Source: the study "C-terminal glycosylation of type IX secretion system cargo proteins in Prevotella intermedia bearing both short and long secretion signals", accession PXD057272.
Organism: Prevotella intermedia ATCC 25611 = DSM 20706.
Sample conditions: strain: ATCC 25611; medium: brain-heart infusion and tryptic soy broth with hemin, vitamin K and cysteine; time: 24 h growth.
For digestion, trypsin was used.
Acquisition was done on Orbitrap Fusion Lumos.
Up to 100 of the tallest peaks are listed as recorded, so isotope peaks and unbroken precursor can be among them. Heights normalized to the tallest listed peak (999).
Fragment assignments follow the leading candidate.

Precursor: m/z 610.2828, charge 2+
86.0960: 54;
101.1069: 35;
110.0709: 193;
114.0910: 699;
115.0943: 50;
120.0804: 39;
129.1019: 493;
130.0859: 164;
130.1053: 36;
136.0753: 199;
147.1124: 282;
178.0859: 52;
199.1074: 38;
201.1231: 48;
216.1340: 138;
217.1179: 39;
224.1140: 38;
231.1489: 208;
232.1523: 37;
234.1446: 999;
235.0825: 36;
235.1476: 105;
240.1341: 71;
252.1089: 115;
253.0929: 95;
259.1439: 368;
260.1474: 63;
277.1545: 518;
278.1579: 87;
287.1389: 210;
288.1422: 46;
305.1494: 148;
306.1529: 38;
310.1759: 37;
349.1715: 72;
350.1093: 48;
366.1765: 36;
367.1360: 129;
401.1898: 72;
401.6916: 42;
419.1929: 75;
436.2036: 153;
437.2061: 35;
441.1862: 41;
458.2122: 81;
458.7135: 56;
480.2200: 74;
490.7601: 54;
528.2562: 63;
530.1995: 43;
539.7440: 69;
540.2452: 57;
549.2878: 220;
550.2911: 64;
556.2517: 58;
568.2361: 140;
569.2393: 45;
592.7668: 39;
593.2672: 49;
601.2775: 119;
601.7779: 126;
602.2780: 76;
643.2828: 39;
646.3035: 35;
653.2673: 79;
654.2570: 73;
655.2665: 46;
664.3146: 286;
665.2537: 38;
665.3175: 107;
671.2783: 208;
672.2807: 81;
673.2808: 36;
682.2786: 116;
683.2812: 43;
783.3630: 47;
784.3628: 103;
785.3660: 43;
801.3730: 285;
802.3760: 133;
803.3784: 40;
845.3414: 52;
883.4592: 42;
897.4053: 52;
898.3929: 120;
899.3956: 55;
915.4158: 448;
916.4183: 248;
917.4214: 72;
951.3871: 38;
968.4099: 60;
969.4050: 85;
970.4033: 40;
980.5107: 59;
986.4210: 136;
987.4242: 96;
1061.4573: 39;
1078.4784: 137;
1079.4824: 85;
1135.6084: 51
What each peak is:
y1 147.1124
y2 234.1446
y3 349.1715
y4 436.2036
y5 549.2878
y6 664.3146
y7 801.3730
y7++ 401.1898
y8 915.4158
y8++ 458.2122
y9 1078.4784
y9++ 539.7440
b2 305.1494
b3 419.1929
b4 556.2517
b5 671.2783
b6 784.3628
b8 986.4210
y1-H2O 129.1019
y1-NH3 130.0859
y2-H2O 216.1340
y2-NH3 217.1179
y6-H2O 646.3035
y7-H2O 783.3630
y8-H2O 897.4053
y8-NH3 898.3929
y9-NH3 1061.4573
b2-H2O 287.1389
b5-H2O 653.2673
b5-NH3 654.2570
b8-H2O 968.4099
a1 114.0910
a2 277.1545
a4 528.2562
a5 643.2828
precursor-H2O++ 601.2775
int. LS 201.1231
int. NH-CO 224.1140
int. NH 252.1089
int. HD 253.0929
int. HDL 366.1765
int. NHD 367.1360
int. NHDL 480.2200
int. YNHD 530.1995
imm L/I 86.0960
imm K 101.1069
imm H 110.0709
imm Y 136.0753
a1 iso1 115.0943
y1-H2O iso1 130.1053
y2 iso1 235.1476
a2 iso1 278.1579
b2-H2O iso1 288.1422
b2 iso1 306.1529
y7++ iso1 401.6916
y4 iso1 437.2061
y8++ iso1 458.7135
y9++ iso1 540.2452
y5 iso1 550.2911
precursor-H2O++ iso1 601.7779
precursor-H2O++ iso2 602.2780
b5-NH3 iso1 655.2665
y6 iso1 665.3175
b5 iso1 672.2807
b5 iso2 673.2808
b6 iso1 785.3660
y7 iso1 802.3760
y7 iso2 803.3784
y8-NH3 iso1 899.3956
y8 iso1 916.4183
y8 iso2 917.4214
b8 iso1 987.4242
y9 iso1 1079.4824
Candidate peptides:
  [+42.0106]-VYNHDLSDSK, highly likely
Calculated mass: 1218.5517 Da | Bond coverage: 9 of 9 | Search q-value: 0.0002 | Neutral mass: 1218.551 Da | Order not fixed by the main ion series: none